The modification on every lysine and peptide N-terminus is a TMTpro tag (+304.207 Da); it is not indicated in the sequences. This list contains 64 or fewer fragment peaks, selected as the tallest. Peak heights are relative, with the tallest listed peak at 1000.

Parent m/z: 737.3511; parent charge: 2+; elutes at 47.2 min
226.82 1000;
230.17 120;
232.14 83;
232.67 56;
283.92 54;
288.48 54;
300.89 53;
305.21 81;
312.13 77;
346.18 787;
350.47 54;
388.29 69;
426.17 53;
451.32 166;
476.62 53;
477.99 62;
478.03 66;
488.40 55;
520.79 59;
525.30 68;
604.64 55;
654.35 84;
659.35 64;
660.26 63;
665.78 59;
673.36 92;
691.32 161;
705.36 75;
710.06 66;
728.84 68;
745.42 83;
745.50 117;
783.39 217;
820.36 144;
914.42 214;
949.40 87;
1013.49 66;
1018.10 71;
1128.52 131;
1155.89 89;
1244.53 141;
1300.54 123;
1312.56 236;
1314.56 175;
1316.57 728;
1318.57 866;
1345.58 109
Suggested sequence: GYEEMVN[Deamidated]NGR
Estimated probability: 99%
Modified residues: deamidation on N7
Precursor mass error: -0.9 ppm
Bonds covered: 7 of 9
Residues whose order the peaks leave open: G1-Y2, G9-R10
Assigned peaks:
ion	m/z
y2	232.14
y3	346.18
y6	691.32
y7	820.36
y8	949.40
b2	525.30
b3	654.35
b4	783.39
b5	914.42
b6	1013.49
b7	1128.52
precursor-17^2+	728.84
tag ion	305.21

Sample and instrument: Protease: trypsin. Instrument of acquisition: Orbitrap Fusion Lumos.